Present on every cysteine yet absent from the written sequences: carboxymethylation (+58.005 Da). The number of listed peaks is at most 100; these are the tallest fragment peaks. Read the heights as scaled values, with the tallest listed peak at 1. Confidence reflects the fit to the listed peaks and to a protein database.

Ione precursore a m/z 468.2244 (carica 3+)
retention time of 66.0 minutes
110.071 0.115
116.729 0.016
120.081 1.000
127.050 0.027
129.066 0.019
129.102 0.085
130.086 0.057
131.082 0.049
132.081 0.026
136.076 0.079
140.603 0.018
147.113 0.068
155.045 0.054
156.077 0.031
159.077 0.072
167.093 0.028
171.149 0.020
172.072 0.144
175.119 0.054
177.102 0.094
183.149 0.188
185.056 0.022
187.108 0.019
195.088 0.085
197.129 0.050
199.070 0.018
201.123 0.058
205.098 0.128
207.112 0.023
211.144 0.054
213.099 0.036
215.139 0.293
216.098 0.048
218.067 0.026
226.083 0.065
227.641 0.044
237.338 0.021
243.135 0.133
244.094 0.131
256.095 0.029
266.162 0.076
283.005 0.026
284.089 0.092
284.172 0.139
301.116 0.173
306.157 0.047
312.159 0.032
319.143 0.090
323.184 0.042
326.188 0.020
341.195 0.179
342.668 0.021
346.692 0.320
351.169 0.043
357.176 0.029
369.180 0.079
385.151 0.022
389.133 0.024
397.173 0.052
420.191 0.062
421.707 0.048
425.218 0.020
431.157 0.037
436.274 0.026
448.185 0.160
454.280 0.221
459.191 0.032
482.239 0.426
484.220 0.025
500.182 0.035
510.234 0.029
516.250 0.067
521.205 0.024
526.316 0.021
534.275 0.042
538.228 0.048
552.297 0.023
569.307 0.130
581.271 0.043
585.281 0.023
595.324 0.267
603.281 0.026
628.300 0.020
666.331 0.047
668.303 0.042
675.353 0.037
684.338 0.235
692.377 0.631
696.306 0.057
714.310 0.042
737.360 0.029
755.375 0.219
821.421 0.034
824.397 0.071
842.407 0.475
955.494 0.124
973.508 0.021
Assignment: FGNELSADDLGHK (0.99)
Error: -0.8 ppm; Share of listed intensity explained: 61%; Bonds covered: 12 of 12; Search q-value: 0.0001; Source protein: 1-phosphatidylinositol 4,5-bisphosphate phosphodiesterase beta-4 (PLCB4, Q15147); Protein's organism: Homo sapiens; Neutral mass: 1401.651 Da; Order not fixed by the main ion series: none
Peaks accounted for: 147.11 y1, 284.17 y2, 341.20 y3, 454.28 y4, 227.64 y4^2+, 569.31 y5, 684.34 y6, 342.67 y6^2+, 755.38 y7, 842.41 y8, 421.71 y8^2+, 955.49 y9, 628.30 y12^2+, 205.10 b2, 319.14 b3, 448.19 b4, 129.10 y1-H2O, 130.09 y1-NH3, 266.16 y2-H2O, 323.18 y3-H2O, 666.33 y6-H2O, 737.36 y7-H2O, 369.18 y7-H2O^2+, 824.40 y8-H2O, 431.16 b4-NH3, 177.10 a2, 420.19 a4, 131.08 internal SA-CO, 159.08 internal SA, 167.09 internal GH-CO, 172.07 internal GN, 195.09 internal GH, 201.12 internal LS, 215.14 internal EL-CO, 216.10 internal NE-CO, 226.08 internal NE-H2O, 243.14 internal EL, 244.09 internal NE, 301.12 internal GNE, 357.18 internal NEL, 389.13 internal SADD, 110.07 imm(H), 120.08 imm(F)

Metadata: This one is from Homo sapiens. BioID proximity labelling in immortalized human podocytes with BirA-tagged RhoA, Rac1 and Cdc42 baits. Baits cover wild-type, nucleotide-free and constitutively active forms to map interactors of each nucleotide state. Recorded for this sample: material: immortalized podocytes, streptavidin pulldown; treatment: BioID bait Rac1; genotype: wild type. The digestion used trypsin. Instrument | Orbitrap Fusion.